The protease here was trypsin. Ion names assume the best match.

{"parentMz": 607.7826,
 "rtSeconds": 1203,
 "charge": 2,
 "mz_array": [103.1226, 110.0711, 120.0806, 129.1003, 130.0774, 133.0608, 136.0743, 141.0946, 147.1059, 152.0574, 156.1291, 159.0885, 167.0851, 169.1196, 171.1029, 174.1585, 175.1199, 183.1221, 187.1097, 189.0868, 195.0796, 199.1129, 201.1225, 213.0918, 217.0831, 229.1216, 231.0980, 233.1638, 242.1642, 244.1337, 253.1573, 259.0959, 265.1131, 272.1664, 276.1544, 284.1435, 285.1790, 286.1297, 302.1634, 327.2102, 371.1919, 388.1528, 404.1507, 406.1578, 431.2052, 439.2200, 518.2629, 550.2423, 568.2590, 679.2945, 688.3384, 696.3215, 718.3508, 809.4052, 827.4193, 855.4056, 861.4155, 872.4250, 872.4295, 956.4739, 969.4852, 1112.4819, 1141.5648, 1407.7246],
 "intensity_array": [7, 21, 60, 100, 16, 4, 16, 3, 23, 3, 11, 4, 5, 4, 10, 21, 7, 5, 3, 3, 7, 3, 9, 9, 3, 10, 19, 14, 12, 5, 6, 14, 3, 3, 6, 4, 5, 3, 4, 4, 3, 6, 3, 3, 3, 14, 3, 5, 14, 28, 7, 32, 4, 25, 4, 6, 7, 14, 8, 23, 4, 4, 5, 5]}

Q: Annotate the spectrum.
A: y2+ +EK at 276.1544, y3+ +Y at 439.2200, y4+ +E at 568.2590, y5+ +Q at 696.3215, y6+ +I at 809.4052, y7+ +F at 956.4739, b2+ +EE at 259.0959, b3+ +F at 406.1578, y4-H2O+ at 550.2423, y5-NH3+ at 679.2945, b3-H2O+ at 388.1528, a2+ at 231.0980, int. IQE at 371.1919, int. EFIQ at 518.2629, imm(F) at 120.0806, imm(Y) at 136.0743

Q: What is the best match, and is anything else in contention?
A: EEFIQEYEK [firm]

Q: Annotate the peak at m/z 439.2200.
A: The identity of the m/z 439.2200 peak is y3+: the last 3 residues (YEK), charge 1+.

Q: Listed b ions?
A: b2 and b3.

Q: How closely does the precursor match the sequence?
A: Since the calculated m/z is 607.7824, the error works out to +0.3 ppm.